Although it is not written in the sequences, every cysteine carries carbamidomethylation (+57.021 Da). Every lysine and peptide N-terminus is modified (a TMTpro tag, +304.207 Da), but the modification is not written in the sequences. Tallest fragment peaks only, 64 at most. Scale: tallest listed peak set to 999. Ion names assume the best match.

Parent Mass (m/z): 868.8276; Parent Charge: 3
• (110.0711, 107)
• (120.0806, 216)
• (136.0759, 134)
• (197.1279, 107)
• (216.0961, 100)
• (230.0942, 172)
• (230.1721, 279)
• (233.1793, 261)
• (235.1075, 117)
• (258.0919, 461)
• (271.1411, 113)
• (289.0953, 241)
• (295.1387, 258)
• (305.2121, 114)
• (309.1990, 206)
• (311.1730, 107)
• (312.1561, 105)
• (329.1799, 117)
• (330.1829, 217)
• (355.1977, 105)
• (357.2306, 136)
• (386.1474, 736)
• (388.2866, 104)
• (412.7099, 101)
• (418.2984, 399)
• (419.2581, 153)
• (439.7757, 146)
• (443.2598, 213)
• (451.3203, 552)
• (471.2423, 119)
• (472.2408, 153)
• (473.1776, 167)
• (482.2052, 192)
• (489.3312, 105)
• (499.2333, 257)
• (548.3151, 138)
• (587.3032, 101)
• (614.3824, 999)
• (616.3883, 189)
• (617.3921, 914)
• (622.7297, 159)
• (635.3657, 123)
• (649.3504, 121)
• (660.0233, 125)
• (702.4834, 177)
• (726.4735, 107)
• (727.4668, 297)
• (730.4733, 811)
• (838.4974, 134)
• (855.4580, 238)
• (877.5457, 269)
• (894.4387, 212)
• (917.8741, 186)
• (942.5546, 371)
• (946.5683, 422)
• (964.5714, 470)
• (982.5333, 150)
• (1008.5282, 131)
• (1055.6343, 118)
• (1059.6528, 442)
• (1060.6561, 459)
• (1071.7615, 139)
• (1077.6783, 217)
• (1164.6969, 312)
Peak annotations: 451.3203 -> y1 +K | 614.3824 -> y2 +Y | 727.4668 -> y3 +I | 942.5546 -> y5 +SQ | 1055.6343 -> y6 +I | 418.2984 -> b1 +I | 489.3312 -> b2 +A | 617.3921 -> b3 +Q | 730.4733 -> b4 +L | 877.5457 -> b5 +F | 964.5714 -> b6 +S | 1164.6969 -> b8 +IS | 838.4974 -> y4-NH3 | 855.4580 -> y12-H2O^2+ | 946.5683 -> b6-H2O | 1059.6528 -> b7-H2O | 702.4834 -> a4 | 216.0961 -> internal SQ | 230.0942 -> internal PC-CO | 235.1075 -> internal FS | 258.0919 -> internal PC | 289.0953 -> internal CQ | 311.1730 -> internal QIS-H2O | 329.1799 -> internal QIS | 386.1474 -> internal PCQ | 473.1776 -> internal SPCQ | 499.2333 -> internal PCQI | 120.0806 -> imm(F) | 136.0759 -> imm(Y) | 305.2121 -> whole tag | 1060.6561 -> b7-H2O 13C
Candidate peptides: {"IAQLFSISPCQISQIYK": "99%"}
Modifications: only the fixed ones; Error: -1.2 ppm; Protein's organism: Homo sapiens

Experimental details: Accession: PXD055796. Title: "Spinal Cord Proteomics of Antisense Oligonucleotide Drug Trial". This one is from Homo sapiens. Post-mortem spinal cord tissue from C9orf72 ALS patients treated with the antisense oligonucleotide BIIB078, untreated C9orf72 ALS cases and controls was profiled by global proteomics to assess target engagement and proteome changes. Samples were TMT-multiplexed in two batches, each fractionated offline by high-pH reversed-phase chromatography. Recorded for this sample: run type: fraction series; material: spinal cord tissue; extract: high-pH reversed-phase peptide fraction; fraction: 56. Proteins were digested with trypsin. MS2 spectra: HCD, acquired on Orbitrap Astral.